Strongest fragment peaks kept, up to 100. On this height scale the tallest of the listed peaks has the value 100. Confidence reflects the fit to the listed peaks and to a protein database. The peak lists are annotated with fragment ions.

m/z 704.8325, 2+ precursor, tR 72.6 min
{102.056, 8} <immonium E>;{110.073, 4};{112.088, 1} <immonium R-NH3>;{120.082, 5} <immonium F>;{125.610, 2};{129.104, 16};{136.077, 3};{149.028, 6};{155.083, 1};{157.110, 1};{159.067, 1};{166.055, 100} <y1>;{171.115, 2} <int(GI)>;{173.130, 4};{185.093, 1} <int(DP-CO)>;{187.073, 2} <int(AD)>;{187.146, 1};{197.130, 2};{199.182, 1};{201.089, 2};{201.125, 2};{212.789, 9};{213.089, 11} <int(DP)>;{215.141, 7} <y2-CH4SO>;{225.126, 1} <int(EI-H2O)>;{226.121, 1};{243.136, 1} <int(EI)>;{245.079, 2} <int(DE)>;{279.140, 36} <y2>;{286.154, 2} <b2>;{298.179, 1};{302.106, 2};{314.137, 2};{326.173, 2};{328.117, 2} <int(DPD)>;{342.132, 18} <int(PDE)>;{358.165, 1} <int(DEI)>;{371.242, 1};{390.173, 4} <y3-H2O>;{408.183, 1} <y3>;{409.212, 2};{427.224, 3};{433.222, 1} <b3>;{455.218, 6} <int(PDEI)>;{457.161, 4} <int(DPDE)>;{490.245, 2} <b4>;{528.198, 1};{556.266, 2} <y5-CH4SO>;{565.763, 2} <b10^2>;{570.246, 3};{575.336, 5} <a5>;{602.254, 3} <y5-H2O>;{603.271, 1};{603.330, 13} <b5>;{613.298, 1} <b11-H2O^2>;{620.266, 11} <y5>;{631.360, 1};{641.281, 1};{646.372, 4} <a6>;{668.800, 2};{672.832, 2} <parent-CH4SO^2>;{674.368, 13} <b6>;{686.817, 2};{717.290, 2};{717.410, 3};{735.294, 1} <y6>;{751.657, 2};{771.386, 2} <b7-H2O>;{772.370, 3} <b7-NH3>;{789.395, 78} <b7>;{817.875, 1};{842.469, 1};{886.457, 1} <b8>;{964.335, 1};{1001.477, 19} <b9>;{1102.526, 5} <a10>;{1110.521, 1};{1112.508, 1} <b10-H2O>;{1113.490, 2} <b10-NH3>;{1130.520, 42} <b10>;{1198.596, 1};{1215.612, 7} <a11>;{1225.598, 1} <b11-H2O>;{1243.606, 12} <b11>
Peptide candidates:
* REFGIADPDEIM[+15.9949], 99%
Modified residues: oxidation on M12
Calculated mass: 1407.6340 Da
Precursor mass error: +11.6 ppm
Matched intensity: 83%
Source protein: Peroxisomal acyl-coenzyme A oxidase 1 (ACOX1, Q15067)
Residues: 75-86
Taxon: Homo sapiens
Residues whose order the peaks leave open: R1-E2

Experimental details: Biological source: Homo sapiens. Recorded for this sample: strain: HAP1; material: cultured cells; extract: HLA class I immunopeptides (W6/32 immunoprecipitation). Sample preparation did not include digestion with a protease. Instrument = Q Exactive HF; fragmentation = HCD.